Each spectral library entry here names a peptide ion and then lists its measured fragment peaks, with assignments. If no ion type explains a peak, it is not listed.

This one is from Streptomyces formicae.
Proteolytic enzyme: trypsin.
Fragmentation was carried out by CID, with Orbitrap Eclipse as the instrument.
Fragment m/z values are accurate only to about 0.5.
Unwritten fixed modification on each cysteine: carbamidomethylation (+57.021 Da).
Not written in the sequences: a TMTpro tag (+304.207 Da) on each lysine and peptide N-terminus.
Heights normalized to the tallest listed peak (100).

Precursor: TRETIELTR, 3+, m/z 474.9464
175.13 82 y1
281.70 36 b2^2
389.28 79 y3
517.78 99 b6^2
518.28 100 y4
545.38 35 b2-NH3
562.24 26 b2
574.31 56 b7^2
624.81 90 b8^2
631.33 81 y5
732.44 32 y6
774.46 54 b4-H2O
861.45 29 y7
Estimated confidence: near certain, 99%

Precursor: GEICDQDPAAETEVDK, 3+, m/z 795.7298
451.36 32 y1
452.29 12 y1 M+1
566.38 100 y2
567.34 31 y2 M+1
604.33 12 b3
610.22 7 b8^2
632.36 10 y9^2
645.77 13 b9^2
647.38 13 y3-H2O
665.43 74 y3
666.40 36 y3 M+1
745.79 20 b11^2
764.45 11 b4
776.41 8 y4-H2O
787.38 24 b12-H2O^2
851.81 33 b13-H2O^2
860.86 11 b13^2
895.50 17 y5
896.40 9 y5 M+1
910.91 63 b14^2
1007.50 19 b6
1008.62 7 b6 M+1
1024.53 10 y6
1122.51 49 b7
1123.55 30 b7 M+1
1290.59 10 b9
1361.61 12 b10
1490.65 9 b11
1491.61 9 b11 M+1
Estimated confidence: near certain, 99%

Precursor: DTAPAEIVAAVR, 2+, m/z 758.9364
420.23 45 b1
521.23 7 b2
564.28 9 a3
592.34 35 b3
628.40 12 y6
732.50 8 a5
749.91 35 parent-H2O^2
889.34 27 b6
925.55 59 y9
926.51 13 y9 M+1
996.63 21 y10
1002.49 20 b7
1097.60 100 y11
1098.51 23 y11 M+1
1101.52 17 b8
1172.56 12 b9
1243.68 11 b10
1342.71 18 b11
Estimated confidence: near certain, 99%

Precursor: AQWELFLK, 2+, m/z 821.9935
348.21 13 a1
376.17 28 b1
451.33 92 y1
504.30 38 b2
564.39 64 y2
662.32 16 a3
690.38 41 b3
711.46 66 y3
812.83 19 parent-H2O^2
932.51 73 b5
953.62 53 y5
1079.61 100 b6
1080.56 16 b6 M+1
1139.61 58 y6
1164.66 10 a7
1192.67 87 b7
1193.66 14 b7 M+1
1250.71 10 y7-NH3
1267.72 47 y7
1268.81 12 y7 M+1
Estimated confidence: near certain, 99%